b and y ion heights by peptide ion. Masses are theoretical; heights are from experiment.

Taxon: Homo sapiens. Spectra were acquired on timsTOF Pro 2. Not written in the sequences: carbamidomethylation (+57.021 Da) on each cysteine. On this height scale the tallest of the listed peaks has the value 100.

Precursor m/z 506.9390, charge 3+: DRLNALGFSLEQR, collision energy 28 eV
	273.156(14) y4(2+)
	385.219(15) b3
	432.220(29) y3
	499.262(32) b4
	545.304(29) y4
	570.299(48) b5
	632.336(100) y5
	683.383(12) b6
	740.405(36) b7
	779.405(2) y6
	836.426(45) y7
	949.510(13) y8

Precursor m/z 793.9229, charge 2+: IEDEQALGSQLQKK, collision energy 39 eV
	275.208(14) y2
	358.161(61) b3
	403.266(4) y3
	487.203(59) b4
	516.350(4) y4
	615.262(86) b5
	644.409(39) y5
	686.299(47) b6
	731.441(45) y6
	788.462(100) y7
	799.383(14) b7
	856.405(4) b8
	901.547(50) y8
	943.437(20) b9
	972.584(73) y9
	1100.642(10) y10
	1184.579(5) b11
	1229.685(19) y11
	1344.712(29) y12

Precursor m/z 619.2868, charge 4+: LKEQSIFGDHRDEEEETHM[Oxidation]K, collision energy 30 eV
	294.148(53) y2
	371.229(63) b3
	431.207(51) y3
	499.287(69) b4
	532.255(96) y4
	586.320(57) b5
	660.280(56) y10(2+)
	661.297(32) y5
	699.404(48) b6
	728.810(88) y11(2+)
	786.323(40) y12(2+)
	790.340(23) y6
	814.834(76) y13(2+)
	842.900(66) b14(2+)
	888.368(100) y14(2+)
	919.383(18) y7
	944.910(69) y15(2+)
	971.943(43) b16(2+)
	988.426(47) y16(2+)
	1022.466(28) b17(2+)
	1048.425(23) y8

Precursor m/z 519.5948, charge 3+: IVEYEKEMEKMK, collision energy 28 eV
	278.153(41) y2
	406.248(73) y3
	462.238(68) y7(2+)
	505.266(7) b4
	526.759(71) y8(2+)
	608.291(42) y9(2+)
	666.331(100) y5
	672.812(72) y10(2+)
	722.347(41) y11(2+)
	795.374(66) y6
	923.469(44) y7
	1052.511(45) y8
	1151.529(24) b9
	1215.575(33) y9